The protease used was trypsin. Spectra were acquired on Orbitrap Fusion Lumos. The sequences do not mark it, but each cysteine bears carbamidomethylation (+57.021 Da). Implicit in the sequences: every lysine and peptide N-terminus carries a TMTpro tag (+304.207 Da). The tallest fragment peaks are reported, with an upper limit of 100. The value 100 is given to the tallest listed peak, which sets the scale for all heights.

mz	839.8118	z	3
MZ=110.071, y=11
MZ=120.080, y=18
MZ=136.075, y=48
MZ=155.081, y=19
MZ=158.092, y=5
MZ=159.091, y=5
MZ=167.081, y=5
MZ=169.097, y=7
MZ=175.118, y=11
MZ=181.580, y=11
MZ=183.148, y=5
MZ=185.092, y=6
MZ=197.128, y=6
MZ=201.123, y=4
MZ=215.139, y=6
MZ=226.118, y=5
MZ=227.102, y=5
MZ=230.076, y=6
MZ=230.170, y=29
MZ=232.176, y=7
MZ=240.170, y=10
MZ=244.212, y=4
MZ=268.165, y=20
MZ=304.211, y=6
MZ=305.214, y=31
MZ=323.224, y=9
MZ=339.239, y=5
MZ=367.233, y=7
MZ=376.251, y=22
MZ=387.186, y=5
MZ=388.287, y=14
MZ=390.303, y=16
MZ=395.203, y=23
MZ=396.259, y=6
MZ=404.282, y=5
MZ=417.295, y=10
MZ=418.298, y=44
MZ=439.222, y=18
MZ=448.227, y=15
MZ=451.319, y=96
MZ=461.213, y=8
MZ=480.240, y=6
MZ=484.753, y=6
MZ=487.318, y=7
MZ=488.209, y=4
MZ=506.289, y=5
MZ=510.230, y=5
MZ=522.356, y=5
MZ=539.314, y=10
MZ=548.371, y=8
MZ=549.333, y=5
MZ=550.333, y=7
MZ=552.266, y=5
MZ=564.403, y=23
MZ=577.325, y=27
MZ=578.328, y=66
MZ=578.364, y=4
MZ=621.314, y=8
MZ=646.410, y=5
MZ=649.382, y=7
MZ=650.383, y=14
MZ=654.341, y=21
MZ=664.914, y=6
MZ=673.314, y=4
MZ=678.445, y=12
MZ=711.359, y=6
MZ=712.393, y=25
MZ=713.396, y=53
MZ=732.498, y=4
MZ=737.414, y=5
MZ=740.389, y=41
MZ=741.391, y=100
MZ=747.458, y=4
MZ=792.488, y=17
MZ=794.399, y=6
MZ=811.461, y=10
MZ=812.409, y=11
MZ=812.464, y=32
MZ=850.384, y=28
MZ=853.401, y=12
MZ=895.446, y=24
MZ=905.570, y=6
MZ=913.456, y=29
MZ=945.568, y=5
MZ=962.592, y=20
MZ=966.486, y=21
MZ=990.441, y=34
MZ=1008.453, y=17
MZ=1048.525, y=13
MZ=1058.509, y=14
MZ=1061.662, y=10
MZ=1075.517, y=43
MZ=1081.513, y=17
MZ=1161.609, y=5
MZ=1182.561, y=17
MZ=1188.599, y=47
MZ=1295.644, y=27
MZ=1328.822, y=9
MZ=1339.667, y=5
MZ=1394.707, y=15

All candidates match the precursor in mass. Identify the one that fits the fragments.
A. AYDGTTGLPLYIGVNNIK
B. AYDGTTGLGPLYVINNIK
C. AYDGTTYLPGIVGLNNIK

C = AYDGTTYLPGIVGLNNIK. The b and y ions that match come to 11 for A, 11 for B and 15 for C.

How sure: 99%
Peak assignments: {"451.319": "y1", "564.403": "y2", "678.445": "y3", "792.488": "y4", "905.570": "y5", "962.592": "y6", "1061.662": "y7", "1328.822": "y10", "664.914": "y10(2+)", "376.251": "b1", "539.314": "b2", "654.341": "b3", "711.359": "b4", "812.409": "b5", "913.456": "b6", "945.568": "y6-NH3", "794.399": "b5-H2O", "895.446": "b6-H2O", "1058.509": "b7-H2O", "268.165": "internal LPG", "367.233": "internal PGIV", "136.075": "imm. Y", "305.214": "intact tag"}